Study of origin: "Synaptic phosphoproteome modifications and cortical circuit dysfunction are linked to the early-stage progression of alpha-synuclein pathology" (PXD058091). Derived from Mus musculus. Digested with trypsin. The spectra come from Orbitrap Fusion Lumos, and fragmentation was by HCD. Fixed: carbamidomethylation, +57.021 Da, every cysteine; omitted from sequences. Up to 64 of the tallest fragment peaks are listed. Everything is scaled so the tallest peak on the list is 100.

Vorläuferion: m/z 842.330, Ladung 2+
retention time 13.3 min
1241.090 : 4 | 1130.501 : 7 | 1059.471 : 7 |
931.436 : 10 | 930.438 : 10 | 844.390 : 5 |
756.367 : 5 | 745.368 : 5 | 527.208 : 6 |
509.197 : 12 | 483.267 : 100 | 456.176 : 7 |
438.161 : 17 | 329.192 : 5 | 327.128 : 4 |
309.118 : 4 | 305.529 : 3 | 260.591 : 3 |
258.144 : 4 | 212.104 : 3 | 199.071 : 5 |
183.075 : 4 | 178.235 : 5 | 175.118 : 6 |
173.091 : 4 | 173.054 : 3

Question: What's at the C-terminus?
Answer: It is arginine (R).

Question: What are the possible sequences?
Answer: EAGS[Phospho]EAESSSADPGPGR (99%)

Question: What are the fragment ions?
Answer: y(1) = 175.12, y(3) = 329.19, y(5) = 483.27, y(8) = 756.37, y(10) = 930.44, y(11) = 1059.47, y(12) = 1130.50, b(2)-H2O = 183.08, b(4)-H3PO4 = 327.13, b(5)-H3PO4 = 456.18, b(6)-H3PO4 = 527.21, a(2) = 173.09, internal GPG = 212.10, y(10) M+1 = 931.44

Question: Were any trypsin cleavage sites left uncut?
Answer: No missed cleavages.

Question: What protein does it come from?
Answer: Ribosomal RNA processing protein 1 homolog A (Rrp1, P56183), residues 431 to 447.

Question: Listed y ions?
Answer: y1, y3, y5, y8, y10, y11 and y12.

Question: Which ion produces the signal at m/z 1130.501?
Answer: m/z: 1130.501 | Ion: y(12) | Description: the last 12 residues (AESSSADPGPGR), charge 1+